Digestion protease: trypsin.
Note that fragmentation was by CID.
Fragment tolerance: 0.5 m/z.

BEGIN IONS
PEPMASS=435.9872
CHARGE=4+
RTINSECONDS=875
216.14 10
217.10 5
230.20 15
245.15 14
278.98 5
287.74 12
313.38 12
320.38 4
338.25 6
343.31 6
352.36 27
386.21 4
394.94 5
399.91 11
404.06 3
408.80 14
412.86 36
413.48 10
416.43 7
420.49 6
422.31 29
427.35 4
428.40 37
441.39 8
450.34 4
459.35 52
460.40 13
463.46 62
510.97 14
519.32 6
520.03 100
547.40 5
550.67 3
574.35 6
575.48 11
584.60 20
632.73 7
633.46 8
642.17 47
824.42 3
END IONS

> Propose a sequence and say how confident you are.
TK[TMT6plex]DELTPLHC[Carbamidomethyl]AAR (prob. 99%)

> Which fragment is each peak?
520.03 [y9++], 463.46 [y8++], 459.35 [b2 or b6++], 642.17 [y11++], 428.40 [y11+++], 412.86 [y7++], 422.31 [b9+++ or y11-H2O+++], 352.36 [b4++], 584.60 [y10++], 230.20 [b2++], 408.80 [b5++], 510.97 [y9-H2O++], 287.74 [b3++], 575.48 [y10-H2O++], 441.39 [b2-H2O], 574.35 [b3], 450.34 [b6-H2O++], 824.42 [y7]

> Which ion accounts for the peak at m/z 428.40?
m/z 428.40, ion y11+++, the last 11 residues (DELTPLHCAAR), charge 3+.

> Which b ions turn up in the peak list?
b2, b3, b4 and b5.